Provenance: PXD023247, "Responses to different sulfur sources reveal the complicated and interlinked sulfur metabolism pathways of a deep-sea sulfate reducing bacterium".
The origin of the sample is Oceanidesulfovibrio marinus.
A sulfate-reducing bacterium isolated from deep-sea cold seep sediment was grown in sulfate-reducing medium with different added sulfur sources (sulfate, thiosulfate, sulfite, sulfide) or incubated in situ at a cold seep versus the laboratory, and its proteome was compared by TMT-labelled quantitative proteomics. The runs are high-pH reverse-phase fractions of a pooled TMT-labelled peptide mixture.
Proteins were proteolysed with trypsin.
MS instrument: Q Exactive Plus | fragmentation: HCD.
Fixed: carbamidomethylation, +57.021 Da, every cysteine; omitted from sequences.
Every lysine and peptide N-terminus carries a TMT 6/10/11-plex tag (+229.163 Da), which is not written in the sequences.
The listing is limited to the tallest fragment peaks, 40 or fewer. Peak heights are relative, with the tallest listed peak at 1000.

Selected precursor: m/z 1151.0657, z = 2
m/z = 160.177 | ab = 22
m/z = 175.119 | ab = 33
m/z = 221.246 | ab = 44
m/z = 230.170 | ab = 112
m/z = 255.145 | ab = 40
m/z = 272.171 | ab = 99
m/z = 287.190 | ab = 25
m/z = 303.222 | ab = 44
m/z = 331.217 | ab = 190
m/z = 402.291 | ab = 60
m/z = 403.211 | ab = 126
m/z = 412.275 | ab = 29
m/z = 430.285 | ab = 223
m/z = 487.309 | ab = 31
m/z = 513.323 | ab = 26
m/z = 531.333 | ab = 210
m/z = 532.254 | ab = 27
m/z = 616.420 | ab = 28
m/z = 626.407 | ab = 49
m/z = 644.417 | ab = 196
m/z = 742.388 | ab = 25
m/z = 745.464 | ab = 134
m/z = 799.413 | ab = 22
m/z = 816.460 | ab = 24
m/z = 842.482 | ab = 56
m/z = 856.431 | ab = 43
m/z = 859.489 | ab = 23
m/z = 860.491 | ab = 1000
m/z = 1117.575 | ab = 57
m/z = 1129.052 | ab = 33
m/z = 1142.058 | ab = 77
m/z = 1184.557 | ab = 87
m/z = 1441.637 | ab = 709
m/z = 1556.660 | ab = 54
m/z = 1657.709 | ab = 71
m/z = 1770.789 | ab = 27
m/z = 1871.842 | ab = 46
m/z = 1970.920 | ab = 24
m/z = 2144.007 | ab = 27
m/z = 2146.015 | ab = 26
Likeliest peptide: TVTLTDPCPACGGPIEMPR (confident)
PTMs: only the fixed ones
Precursor mass error: +0.1 ppm
Cleavages seen: 14 of 18
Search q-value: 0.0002
Protein match: Proline--tRNA ligase (proS, A0A6P1ZGF5)
Protein positions: 387-405
Species: Oceanidesulfovibrio marinus
Observed mass: 2300.117 Da
Residues the ladder does not order: P7-C8, P9-C11, P14-I15
Ion assignments: 175.119 (y1), 230.170 (tag ion), 255.145 (y2-NH3), 272.171 (y2), 303.222 (a1), 331.217 (b1), 402.291 (a2), 403.211 (y3), 412.275 (b2-H2O), 430.285 (b2), 513.323 (b3-H2O), 531.333 (b3), 532.254 (y4), 616.420 (a4), 626.407 (b4-H2O), 644.417 (b4), 742.388 (y6), 745.464 (b5), 799.413 (y7), 842.482 (b6-H2O), 856.431 (y8), 860.491 (b6), 1117.575 (b8), 1142.058 (p-H2O^2), 1184.557 (y11), 1441.637 (y13), 1556.660 (y14), 1657.709 (y15), 1770.789 (y16), 1871.842 (y17), 1970.920 (y18)